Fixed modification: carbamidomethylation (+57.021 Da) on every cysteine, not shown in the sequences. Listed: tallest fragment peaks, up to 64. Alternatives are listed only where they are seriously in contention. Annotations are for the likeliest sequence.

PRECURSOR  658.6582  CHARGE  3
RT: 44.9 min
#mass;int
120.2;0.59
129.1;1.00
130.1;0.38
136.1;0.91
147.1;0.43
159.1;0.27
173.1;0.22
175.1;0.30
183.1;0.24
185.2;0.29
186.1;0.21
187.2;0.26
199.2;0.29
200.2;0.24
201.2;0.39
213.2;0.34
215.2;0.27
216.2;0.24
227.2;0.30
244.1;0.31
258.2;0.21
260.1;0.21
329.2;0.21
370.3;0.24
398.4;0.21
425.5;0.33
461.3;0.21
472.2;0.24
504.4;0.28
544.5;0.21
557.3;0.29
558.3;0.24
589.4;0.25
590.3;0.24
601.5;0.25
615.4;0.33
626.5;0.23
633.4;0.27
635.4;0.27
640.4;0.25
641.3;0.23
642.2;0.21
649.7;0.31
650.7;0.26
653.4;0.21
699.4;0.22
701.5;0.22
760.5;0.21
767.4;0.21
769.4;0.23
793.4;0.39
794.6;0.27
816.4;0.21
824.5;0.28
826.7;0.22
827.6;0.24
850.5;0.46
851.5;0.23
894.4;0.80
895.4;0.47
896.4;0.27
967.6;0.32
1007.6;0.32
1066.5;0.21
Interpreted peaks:
* 147.1 = y(1) +K
* 260.1 = y(2) +L
* 633.4 = y(5) +EDE
* 793.4 = y(6) +C
* 894.4 = y(7) +T
* 1007.6 = y(8) +I
* 557.3 = b(5)
* 767.4 = b(7) +PI
* 967.6 = b(9) +TV
* 129.1 = y(1)-H2O
* 258.2 = b(2)-H2O
* 504.4 = y(8) 2+ or y(4)
* 120.2 = immonium F
* 895.4 = y(7) iso1
Rank 1: FQGHSPITVITCEDELK
Confidence: 99%
Mods: only the fixed ones
Calculated monoisotopic mass: 1972.9564 Da
Backbone bonds with an ion: 8 of 16
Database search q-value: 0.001
Protein match: G domain-containing protein (A0A913XES7)
Protein's organism: Exaiptasia diaphana
Order not fixed by the main ion series: F1-S5, P6-I7, T8-V9, E13-E15

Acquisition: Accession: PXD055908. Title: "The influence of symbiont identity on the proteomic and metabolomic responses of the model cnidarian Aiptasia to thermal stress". Sample source (organism): Exaiptasia diaphana. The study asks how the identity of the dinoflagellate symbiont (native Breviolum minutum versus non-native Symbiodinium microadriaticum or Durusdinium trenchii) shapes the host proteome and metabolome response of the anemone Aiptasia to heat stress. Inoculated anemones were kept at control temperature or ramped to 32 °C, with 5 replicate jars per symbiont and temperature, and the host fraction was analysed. Proteolytic enzyme: trypsin. Note that the data were acquired on Orbitrap Fusion Lumos with HCD fragmentation. The fragment scans are low resolution (about ±0.5 m/z).